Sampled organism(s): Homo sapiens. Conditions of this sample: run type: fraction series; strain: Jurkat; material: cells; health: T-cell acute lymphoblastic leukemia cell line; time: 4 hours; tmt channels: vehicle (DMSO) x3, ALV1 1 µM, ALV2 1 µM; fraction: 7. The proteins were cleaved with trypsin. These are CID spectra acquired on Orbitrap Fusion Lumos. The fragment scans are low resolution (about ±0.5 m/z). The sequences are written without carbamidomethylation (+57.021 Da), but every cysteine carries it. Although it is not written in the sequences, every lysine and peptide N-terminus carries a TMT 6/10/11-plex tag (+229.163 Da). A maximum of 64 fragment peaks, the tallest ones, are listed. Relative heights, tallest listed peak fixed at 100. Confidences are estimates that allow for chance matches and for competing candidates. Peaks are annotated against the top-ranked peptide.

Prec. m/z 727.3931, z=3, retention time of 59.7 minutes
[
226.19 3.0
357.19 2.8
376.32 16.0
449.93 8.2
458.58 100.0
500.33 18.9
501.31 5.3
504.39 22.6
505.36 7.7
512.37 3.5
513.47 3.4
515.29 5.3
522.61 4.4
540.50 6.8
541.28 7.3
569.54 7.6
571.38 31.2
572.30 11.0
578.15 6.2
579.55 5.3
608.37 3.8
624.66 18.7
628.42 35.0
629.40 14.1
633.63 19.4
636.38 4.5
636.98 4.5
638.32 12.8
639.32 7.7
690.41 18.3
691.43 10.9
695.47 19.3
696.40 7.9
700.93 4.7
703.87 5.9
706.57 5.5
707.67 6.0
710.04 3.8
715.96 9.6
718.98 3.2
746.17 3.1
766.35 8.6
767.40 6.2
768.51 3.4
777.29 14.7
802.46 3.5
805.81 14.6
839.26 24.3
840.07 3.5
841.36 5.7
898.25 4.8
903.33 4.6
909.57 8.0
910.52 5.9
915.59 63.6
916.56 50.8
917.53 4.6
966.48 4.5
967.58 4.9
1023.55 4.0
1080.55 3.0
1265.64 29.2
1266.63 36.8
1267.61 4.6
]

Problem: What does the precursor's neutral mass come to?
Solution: Taking the proton mass 1.00728 off the m/z and then multiplying by 3 gives 2179.157 Da.

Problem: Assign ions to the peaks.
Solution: 458.58 -> y5²⁺ | 915.59 -> y5 | 628.42 -> b6 | 571.38 -> b5 | 1265.64 -> b14 | 839.26 -> b17²⁺ | 504.39 -> y2 | 633.63 -> b14²⁺ | 500.33 -> b4 | 624.66 -> b14-H2O²⁺ | 690.41 -> y3 | 376.32 -> y1 | 777.29 -> y13²⁺ | 805.81 -> y14²⁺ | 629.40 -> b6 M+1 | 572.30 -> b5 M+1 | 909.57 -> b9 | 505.36 -> y2 M+1 | 569.54 -> b13²⁺ | 910.52 -> b9 M+1 | 501.31 -> b4 M+1 | 579.55 -> y8²⁺ | 966.48 -> b10 | 636.38 -> y10²⁺ | 1023.55 -> b11 | 512.37 -> b11²⁺ | 746.17 -> b16²⁺ | 1080.55 -> b12

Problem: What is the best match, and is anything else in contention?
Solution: GGGVAGPPSGGGGQPQWQK
Assignment confidence: 99%